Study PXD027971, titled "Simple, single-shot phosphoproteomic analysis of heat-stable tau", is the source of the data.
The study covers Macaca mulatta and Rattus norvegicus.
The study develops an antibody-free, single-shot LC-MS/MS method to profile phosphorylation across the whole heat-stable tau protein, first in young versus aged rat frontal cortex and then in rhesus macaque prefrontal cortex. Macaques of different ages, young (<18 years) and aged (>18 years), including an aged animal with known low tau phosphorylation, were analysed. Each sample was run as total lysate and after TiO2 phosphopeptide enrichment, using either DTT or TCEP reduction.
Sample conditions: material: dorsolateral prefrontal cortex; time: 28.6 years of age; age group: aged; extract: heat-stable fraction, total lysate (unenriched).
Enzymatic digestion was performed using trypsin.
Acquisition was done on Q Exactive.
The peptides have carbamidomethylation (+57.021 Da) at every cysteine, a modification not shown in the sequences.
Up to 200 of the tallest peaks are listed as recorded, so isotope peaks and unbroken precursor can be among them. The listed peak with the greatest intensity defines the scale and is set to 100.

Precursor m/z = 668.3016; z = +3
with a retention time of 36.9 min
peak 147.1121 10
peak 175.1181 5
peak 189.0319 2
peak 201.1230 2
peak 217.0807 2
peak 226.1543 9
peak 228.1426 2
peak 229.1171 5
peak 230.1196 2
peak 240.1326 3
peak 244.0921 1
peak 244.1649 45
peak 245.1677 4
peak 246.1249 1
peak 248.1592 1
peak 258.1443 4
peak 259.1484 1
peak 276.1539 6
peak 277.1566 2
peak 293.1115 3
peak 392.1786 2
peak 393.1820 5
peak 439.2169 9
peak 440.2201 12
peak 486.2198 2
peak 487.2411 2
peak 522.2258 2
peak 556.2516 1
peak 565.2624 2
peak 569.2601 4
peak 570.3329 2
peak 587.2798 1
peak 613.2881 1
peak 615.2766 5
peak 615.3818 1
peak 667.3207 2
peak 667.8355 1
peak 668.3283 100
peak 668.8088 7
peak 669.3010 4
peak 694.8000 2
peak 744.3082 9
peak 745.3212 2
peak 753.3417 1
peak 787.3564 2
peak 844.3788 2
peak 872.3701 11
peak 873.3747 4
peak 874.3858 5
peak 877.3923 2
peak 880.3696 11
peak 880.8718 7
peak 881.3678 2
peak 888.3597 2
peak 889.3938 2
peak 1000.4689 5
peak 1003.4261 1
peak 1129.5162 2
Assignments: 147.1121 -> y1, 244.1649 -> y2, 487.2411 -> y5, 787.3564 -> y9, 874.3858 -> y10, 1003.4261 -> y11, 228.1426 -> b2, 615.2766 -> b5, 744.3082 -> b6, 872.3701 -> b7, 1000.4689 -> b8, 1129.5162 -> b9, 565.2624 -> b9++, 694.8000 -> b12++, 880.3696 -> b17++, 226.1543 -> y2-H2O, 556.2516 -> b9-H2O++, 587.2798 -> a5, 844.3788 -> a7, 217.0807 -> ES internal, 240.1326 -> KE-H2O internal, 244.0921 -> DGA internal, 258.1443 -> KE internal, 245.1677 -> y2 M+1, 259.1484 -> KE internal M+1, 873.3747 -> b7 M+1, 880.8718 -> b17++ M+1, 881.3678 -> b17++ M+2
Ranked matches:
1) AREEEEQKESGDGAAGDPK [confident]
Elemental formula: C79H127N25O36
Monoisotopic mass: 2001.8876 Da
Matched intensity: 45%
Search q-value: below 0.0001
Organism: Macaca mulatta
Order not fixed by the main ion series: A1-R2, G11-D12, G13-A14, A15-D17